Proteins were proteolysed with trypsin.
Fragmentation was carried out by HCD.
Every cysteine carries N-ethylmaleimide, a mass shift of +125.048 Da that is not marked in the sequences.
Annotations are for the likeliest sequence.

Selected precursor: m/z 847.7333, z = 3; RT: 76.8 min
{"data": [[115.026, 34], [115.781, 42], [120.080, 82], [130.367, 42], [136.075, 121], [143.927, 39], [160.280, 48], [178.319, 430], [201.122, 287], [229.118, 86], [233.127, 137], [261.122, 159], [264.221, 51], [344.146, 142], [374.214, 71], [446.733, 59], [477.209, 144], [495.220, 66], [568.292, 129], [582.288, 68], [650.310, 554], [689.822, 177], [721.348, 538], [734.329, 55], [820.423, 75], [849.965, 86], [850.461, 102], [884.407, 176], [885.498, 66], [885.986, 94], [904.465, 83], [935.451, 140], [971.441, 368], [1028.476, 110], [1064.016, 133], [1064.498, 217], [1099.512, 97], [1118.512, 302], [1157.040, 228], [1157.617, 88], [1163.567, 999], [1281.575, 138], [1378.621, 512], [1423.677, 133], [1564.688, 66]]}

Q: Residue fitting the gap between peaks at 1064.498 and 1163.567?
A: They sit 99.069 apart, and that matches valine (V) (residue mass 99.068).

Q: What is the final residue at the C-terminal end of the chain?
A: K, lysine.

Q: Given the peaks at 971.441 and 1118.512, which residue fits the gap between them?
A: The match is phenylalanine (F): gap 147.071, residue mass 147.068.

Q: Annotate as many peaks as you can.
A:
120.080,imm(F)
136.075,imm(Y)
201.122,a2
229.118,b2
233.127,internal PY-CO
261.122,internal PY
344.146,b3
495.220,internal PYFS
582.288,b11++
650.310,y7
689.822,y13++
721.348,y8
884.407,y9
971.441,y10
1028.476,y19++
1064.016,y20++
1064.498,b10
1099.512,y21++
1118.512,y11
1157.040,y22++
1163.567,b11
1281.575,y12
1378.621,y13
1423.677,b13

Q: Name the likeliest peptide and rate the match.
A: N[Deamidated]LDAALEAHQVPYFSYAGSSNASK [probable]

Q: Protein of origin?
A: assimilatory sulfite reductase (NADPH) (AAT19DRAFT_10374, A0A2T0A0H7, Rhodotorula toruloides), residues 254 to 277 (not unique: other genes encoding it, 1).